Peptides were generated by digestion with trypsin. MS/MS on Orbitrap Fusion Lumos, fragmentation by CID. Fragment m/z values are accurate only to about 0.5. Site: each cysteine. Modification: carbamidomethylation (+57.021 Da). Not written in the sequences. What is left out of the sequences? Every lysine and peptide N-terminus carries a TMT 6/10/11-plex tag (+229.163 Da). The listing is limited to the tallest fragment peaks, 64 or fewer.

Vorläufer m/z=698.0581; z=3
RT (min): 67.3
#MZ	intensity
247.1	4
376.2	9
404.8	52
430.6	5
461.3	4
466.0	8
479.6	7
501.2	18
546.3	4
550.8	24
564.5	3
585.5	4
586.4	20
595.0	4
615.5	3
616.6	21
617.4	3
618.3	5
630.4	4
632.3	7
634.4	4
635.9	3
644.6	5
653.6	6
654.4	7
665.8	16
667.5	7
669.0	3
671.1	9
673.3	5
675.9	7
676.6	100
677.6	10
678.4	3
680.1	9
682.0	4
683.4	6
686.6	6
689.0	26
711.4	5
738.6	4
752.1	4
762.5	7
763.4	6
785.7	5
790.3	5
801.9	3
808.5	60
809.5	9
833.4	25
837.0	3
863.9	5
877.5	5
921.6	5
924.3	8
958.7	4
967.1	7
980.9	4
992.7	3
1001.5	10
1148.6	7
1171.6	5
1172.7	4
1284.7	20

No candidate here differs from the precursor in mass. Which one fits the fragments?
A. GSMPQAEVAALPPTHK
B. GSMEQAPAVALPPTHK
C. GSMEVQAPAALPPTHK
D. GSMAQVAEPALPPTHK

B = GSMEQAPAVALPPTHK. Count the b and y ions that match: 11 for A, 16 for B, 12 for C and 9 for D.

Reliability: 99%
Explained peaks: [(376.2, "y1"), (711.4, "y4"), (808.5, "y5"), (404.8, "y5(2+)"), (921.6, "y6"), (461.3, "y6(2+)"), (992.7, "y7"), (546.3, "y8(2+)"), (630.4, "y10(2+)"), (665.8, "y11(2+)"), (634.4, "b4"), (762.5, "b5"), (833.4, "b6"), (1001.5, "b8"), (501.2, "b8(2+)"), (550.8, "b9(2+)"), (1171.6, "b10"), (586.4, "b10(2+)"), (1284.7, "b11"), (809.5, "y5 iso1"), (1172.7, "b10 iso1")]